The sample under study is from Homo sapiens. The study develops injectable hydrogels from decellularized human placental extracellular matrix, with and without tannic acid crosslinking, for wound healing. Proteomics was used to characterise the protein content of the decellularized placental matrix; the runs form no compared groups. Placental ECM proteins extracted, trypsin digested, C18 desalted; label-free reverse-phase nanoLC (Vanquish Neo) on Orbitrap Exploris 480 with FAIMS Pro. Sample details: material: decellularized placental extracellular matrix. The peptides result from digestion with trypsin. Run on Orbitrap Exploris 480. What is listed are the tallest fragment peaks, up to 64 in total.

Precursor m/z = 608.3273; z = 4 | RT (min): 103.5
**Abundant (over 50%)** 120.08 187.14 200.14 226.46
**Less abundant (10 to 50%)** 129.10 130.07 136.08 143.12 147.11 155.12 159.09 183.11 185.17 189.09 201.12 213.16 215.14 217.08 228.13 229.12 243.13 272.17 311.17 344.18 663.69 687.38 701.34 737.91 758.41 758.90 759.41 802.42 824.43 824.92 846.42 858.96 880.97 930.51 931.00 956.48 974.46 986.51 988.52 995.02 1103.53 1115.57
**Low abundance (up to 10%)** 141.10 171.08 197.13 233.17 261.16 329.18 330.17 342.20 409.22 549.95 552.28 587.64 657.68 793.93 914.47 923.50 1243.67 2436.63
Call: NLTIEVLMSSVKEEVASAKEPR (confident)
Formula: C104H180N28O36S
Error: -1.4 ppm
Share of listed intensity explained: 38%
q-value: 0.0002
Taxon: Homo sapiens
Measured neutral mass: 2429.280 Da
Order taken from the database: N1-L2, S9-V11, E14-V15, S17-E20, P21-R22
What each peak is: y2 = 272.17, y6 = 687.38, y7 = 758.41, y9 = 986.51, y10 = 1115.57, y11 = 1243.67, y14²⁺ = 758.90, y15²⁺ = 824.43, y15³⁺ = 549.95, y16²⁺ = 880.97, y16³⁺ = 587.64, y17²⁺ = 930.51, y18²⁺ = 995.02, y18³⁺ = 663.69, b2 = 228.13, b3 = 329.18, b3-H2O = 311.17, a2 = 200.14, int. IEV = 342.20, int. TIE = 344.18, y14²⁺ iso1 = 759.41, y15²⁺ iso1 = 824.92, y17²⁺ iso1 = 931.00